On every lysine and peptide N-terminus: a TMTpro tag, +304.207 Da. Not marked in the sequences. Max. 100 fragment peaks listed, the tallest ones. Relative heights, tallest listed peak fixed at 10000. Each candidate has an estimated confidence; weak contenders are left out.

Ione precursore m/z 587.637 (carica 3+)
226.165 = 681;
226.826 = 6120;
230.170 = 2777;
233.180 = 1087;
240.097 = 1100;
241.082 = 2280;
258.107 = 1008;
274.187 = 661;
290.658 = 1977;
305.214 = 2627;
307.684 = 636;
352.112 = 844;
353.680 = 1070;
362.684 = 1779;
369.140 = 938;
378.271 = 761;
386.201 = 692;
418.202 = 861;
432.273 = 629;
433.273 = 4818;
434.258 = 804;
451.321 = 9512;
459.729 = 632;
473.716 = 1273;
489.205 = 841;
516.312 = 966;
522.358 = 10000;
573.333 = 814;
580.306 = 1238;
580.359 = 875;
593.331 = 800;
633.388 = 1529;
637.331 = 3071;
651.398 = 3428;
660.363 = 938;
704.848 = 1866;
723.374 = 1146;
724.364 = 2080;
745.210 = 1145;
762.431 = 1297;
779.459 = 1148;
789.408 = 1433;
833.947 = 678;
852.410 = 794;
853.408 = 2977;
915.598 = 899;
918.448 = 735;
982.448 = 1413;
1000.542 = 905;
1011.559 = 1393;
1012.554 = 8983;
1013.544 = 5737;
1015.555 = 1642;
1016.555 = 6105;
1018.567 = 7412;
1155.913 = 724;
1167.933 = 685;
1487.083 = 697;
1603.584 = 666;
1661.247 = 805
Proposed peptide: QM(+15.99)GSEEQEAK (almost certain)
Molecular formula: C60[13C]14H123N15[15N]4O27S
Calculated monoisotopic mass: 1759.8908 Da
Matched intensity: 41%
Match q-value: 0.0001
Observed mass: 1759.889 Da
What each peak is: y2 (522.358), y1 (451.321), b1 (433.273), y3 (651.398), b3 (637.331), b5 (853.408), whole tag (305.214), b4 (724.364), y3-18 (633.388), b5-64 (789.408), b6 (982.448), y4-17 (762.431), b2 (580.306), y4 (779.459), b2-64 (516.312), b4-64 (660.363), b3-64 (573.333), b6-64 (918.448), y1(2+) (226.165)

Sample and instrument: Protease: trypsin. The mass spectrometer was Orbitrap Fusion Lumos.